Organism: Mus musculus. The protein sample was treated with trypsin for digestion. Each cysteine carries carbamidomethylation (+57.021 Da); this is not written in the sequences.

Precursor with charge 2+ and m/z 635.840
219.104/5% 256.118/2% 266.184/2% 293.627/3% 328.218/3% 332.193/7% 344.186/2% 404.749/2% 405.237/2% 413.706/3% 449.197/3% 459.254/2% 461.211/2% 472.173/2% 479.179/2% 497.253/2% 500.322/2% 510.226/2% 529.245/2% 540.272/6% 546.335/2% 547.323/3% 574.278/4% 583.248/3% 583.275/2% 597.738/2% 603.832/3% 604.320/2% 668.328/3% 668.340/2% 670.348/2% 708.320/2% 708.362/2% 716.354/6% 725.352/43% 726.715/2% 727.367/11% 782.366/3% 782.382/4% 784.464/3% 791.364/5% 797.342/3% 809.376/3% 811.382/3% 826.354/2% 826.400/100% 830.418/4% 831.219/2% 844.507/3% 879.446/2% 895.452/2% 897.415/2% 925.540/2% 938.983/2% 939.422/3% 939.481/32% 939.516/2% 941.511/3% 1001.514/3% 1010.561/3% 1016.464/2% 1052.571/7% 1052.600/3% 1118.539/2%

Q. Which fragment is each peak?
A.
* 540.272 = y4+
* 668.340 = y5+
* 725.352 = y6+
* 826.400 = y7+
* 413.706 = y7++
* 939.481 = y8+
* 1052.571 = y9+
* 332.193 = b3+
* 546.335 = b5+
* 708.320 = y6-NH3+
* 809.376 = y7-NH3+

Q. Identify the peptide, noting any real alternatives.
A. AFIITGQTYTR - 0.99

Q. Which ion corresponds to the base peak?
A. The ion observed at m/z 826.400 is y7+. It represents the last 7 residues (TGQTYTR), charge 1+.

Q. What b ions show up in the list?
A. b3 and b5.

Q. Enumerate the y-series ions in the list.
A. y4, y5, y6, y7, y8 and y9.

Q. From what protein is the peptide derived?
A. Adenylosuccinate lyase (Adsl, P54822), residues 235 to 245.